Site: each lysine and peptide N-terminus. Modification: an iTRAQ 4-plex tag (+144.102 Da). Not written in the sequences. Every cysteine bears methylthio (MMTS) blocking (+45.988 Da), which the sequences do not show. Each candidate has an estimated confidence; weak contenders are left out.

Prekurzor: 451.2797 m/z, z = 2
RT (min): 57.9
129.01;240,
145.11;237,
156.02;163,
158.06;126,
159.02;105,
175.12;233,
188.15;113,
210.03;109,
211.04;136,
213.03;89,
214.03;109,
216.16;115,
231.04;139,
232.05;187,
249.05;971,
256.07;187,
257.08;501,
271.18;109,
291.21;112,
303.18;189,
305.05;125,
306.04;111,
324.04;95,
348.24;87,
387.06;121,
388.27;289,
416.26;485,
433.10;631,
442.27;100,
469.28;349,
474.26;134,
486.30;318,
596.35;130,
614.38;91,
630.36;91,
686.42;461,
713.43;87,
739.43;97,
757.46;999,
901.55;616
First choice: ASLPTIR
Est. probability: 98%
PTMs: only the fixed ones; Formula: C37[13C]3H72N11[15N]O11; Calculated monoisotopic mass: 900.5515 Da; Precursor error: -7.3 ppm; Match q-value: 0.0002; Protein: Phosphoglycerate kinase (pgk, B5ERJ0); Protein positions: 40-46; Species: Acidithiobacillus ferrooxidans; Observed mass: 900.545 Da; Order taken from the database: P4-I6
Ions assigned:
145.11 → intact tag
175.12 → y1
188.15 → a1
271.18 → y2-17
303.18 → b2
388.27 → a3
416.26 → b3
442.27 → prec-18^2+
469.28 → y4-17
486.30 → y4
596.35 → b5-18
686.42 → y6

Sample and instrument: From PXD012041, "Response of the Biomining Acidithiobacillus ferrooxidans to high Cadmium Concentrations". Organism(s): Acidithiobacillus ferrooxidans ATCC 53993. Conditions of this sample: strain: ATCC 53993; material: cells; itraq mix: control (114), adapted to 100 mM CdSO4 (115), 60 min shock in 75 mM CdSO4 (116). Proteolytic enzyme: trypsin. Note that the instrument was TripleTOF 5600.